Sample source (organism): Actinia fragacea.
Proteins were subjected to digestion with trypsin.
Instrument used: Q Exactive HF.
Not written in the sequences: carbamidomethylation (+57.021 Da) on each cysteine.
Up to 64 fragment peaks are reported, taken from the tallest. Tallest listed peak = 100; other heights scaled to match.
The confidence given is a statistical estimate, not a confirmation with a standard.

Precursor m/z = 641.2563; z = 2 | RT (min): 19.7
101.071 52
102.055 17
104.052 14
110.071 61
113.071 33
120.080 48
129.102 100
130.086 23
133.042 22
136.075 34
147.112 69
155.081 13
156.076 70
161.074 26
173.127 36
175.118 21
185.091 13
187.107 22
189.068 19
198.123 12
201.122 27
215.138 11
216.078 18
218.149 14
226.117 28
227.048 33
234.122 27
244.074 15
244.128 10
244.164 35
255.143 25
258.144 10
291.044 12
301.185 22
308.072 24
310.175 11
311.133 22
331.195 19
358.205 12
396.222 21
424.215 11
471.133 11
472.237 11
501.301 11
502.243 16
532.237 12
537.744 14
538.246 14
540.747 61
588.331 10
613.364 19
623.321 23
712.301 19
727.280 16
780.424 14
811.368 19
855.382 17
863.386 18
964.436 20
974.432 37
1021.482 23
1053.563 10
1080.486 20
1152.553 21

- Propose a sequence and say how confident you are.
  * CM[+15.9949]YVNCGAYK (0.99)

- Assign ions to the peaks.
  y_1 = 147.11 | y_2 = 310.18 | y_6 = 712.30 | y_7 = 811.37 | y_8 = 974.43 | b_2 = 308.07 | b_3 = 471.13 | y_1-H2O = 129.10 | y_1-NH3 = 130.09 | b_2-CH4SO = 244.07 | a_1 = 133.04 | M immonium = 104.05 | Y immonium = 136.08

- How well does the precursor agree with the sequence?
  That is an error of -0.6 ppm, since the calculated m/z is 641.2567.

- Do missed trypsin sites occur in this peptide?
  No site was missed.

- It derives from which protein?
  Protein LONG AFTER FAR-RED 3-like (LOC116297301, A0A6P8I8H4, Actinia tenebrosa), residues 113 to 122; the same sequence is also encoded elsewhere (other genes: 1).